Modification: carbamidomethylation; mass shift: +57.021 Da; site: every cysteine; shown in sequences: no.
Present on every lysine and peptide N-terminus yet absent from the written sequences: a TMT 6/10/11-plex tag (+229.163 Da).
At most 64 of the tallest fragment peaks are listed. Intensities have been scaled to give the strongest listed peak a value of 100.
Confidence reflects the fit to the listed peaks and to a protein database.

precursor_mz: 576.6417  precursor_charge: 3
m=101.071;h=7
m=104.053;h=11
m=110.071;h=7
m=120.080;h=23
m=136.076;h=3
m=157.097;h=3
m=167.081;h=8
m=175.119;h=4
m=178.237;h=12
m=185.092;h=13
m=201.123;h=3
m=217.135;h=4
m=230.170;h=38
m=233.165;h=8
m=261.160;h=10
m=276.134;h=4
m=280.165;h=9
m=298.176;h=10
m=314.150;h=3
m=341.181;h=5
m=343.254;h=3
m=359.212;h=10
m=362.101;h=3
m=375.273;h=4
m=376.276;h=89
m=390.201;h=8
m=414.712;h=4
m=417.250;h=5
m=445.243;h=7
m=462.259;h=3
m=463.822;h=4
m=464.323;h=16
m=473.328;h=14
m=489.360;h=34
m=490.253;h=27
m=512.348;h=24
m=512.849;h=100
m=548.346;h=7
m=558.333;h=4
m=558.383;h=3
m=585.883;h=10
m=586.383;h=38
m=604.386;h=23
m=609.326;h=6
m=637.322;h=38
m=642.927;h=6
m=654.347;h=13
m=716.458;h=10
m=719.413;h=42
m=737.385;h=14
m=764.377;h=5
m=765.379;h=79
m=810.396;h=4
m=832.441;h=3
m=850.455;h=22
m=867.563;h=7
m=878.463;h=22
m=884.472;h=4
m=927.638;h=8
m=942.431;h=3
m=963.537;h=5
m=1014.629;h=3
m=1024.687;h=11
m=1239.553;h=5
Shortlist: {"EMFQIMDDIK": "99%"}
PTMs: only the fixed ones | Chemical formula: C71[13C]8H128N14[15N]2O22S2 | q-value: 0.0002 | Protein's organism: Felis catus | Precursor neutral mass: 1726.903 Da
Labelled peaks: [(376.276, "y1"), (765.379, "b4"), (719.413, "y4"), (637.322, "b3"), (230.170, "tag ion"), (489.360, "y2"), (490.253, "b2"), (120.080, "imm(F)"), (604.386, "y3"), (878.463, "b5"), (850.455, "y5"), (737.385, "a4"), (104.053, "imm(M)"), (359.212, "b1"), (101.071, "imm(Q)"), (609.326, "a3"), (963.537, "y6"), (1239.553, "b8"), (276.134, "int(FQ)"), (832.441, "y5-18"), (462.259, "a2"), (362.101, "int(MDD)")]

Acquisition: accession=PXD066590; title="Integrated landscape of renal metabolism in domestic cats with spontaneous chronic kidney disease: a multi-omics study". The analysed material came from Felis catus. Recorded for this sample: material: kidney medulla. The protease here was trypsin. The mass spectrometer was Orbitrap Fusion Lumos.